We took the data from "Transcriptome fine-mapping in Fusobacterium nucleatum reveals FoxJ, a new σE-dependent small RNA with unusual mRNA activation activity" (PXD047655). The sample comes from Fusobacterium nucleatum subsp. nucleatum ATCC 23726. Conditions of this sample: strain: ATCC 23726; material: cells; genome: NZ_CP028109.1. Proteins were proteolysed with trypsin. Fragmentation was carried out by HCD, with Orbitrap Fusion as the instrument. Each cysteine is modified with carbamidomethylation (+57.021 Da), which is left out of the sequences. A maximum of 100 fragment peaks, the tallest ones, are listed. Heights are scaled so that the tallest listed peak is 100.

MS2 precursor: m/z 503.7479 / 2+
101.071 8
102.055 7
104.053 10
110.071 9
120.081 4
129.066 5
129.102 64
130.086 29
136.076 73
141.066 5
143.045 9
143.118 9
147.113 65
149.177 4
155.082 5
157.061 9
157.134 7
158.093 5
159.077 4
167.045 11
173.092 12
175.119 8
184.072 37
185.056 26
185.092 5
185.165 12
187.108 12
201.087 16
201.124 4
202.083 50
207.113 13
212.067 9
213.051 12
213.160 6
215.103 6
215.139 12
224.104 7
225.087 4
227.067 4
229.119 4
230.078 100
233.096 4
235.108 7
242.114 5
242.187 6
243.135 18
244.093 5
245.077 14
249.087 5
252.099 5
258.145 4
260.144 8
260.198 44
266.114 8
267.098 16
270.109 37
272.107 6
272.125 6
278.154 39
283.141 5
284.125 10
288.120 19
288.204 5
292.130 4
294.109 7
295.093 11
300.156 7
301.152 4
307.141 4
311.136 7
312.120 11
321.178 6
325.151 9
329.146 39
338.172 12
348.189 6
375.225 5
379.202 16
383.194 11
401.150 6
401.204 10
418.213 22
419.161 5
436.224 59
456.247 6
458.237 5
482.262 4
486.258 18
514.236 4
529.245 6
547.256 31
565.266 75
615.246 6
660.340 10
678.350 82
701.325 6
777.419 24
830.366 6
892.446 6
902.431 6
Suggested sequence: NDVIEGTMK (99%)
Mods: none; Elemental formula: C41H71N11O16S; Monoisotopic mass: 1005.4801 Da; Error: +1.1 ppm; Source protein: MORN repeat protein (HMPREF0397_1519, D5RE84); Location: 113-121; Species: Fusobacterium nucleatum
Fragment annotation: immonium E = 102.055, immonium M = 104.053, y1-H2O = 129.102, y1-NH3 = 130.086, internal-GT-H2O = 141.066, y1 = 147.113, internal-GT = 159.077, internal-VI-CO = 185.165, internal-DV-CO = 187.108, a2 = 202.083, b2-H2O = 212.067, b2-NH3 = 213.051, internal-VI = 213.160, internal-DV = 215.103, internal-IE-CO = 215.139, b2 = 230.078, internal-TM = 233.096, internal-IE = 243.135, y2-H2O = 260.144, internal-EGT-H2O = 270.109, y2 = 278.154, internal-EGT = 288.120, internal-IEG = 300.156, a3 = 301.152, b3-H2O = 311.136, b3-NH3 = 312.120, b3 = 329.146, y3 = 379.202, internal-IEGT = 401.204, y4-H2O = 418.213, internal-EGTM = 419.161, y4 = 436.224, y5-H2O = 547.256, y5 = 565.266, y6-H2O = 660.340, y6 = 678.350, y7 = 777.419, y8 = 892.446